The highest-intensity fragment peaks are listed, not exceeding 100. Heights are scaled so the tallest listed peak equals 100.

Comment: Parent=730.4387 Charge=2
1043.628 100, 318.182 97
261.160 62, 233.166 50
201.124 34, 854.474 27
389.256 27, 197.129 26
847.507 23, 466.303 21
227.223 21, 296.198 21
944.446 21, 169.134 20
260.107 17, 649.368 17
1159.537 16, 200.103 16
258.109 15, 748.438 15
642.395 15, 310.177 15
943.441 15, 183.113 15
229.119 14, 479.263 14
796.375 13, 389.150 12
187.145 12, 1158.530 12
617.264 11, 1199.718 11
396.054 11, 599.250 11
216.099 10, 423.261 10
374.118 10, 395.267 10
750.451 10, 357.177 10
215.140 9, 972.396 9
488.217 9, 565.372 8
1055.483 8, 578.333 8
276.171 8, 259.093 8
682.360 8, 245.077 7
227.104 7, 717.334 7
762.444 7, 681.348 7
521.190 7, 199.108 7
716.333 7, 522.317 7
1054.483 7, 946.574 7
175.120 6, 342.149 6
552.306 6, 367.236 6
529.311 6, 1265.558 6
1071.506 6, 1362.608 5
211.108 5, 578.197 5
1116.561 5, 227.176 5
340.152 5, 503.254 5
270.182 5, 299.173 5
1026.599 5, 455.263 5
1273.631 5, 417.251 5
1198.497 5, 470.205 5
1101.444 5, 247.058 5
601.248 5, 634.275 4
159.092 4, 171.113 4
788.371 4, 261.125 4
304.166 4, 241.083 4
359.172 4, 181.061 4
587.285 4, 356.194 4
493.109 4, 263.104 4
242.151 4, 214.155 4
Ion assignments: {"y4": 479.26, "y5 +V": 578.33, "y6 +A": 649.37, "y7 +V": 748.44, "y8 +V": 847.51, "y9 +V": 946.57, "y10 +P": 1043.63, "y10^2+": 522.32, "y12 +GV": 1199.72, "b2 +LF": 261.16, "b3 +G": 318.18, "b4 +V": 417.25, "y2-H2O": 276.17, "y10-NH3": 1026.60, "a2": 233.17, "a4": 389.26, "VVA internal": 270.18, "VPV internal": 296.20, "FGV internal": 304.17, "AVNA internal": 356.19, "VPVV internal": 395.27, "PVVVA internal": 466.30, "PVVVAV internal": 565.37}
First choice: LFGVPVVVAVNAFK, probability 0.99
Modifications: none
Chemical formula: C72H114N16O16
Calculated mass: 1458.8599 Da
Bonds covered: 9 of 13
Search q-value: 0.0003
Protein match: C-1-tetrahydrofolate synthase, cytoplasmic (mthfd1b, Q7ZVV5)
Protein's organism: Danio rerio
Likely also present: EVMQEVAQLSQFDEELYK, 3+, precursor 729.35. Ions: b2 229.12, y2 310.18, y3 423.26, b4 488.22, y4 552.31, b5 617.26, y5 681.35, b6 716.33, y6 796.38, y7 943.44, y8 1071.51, y9 1158.53

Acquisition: Sample from Danio rerio. The proteins underwent trypsin digestion. Fragmentation = HCD.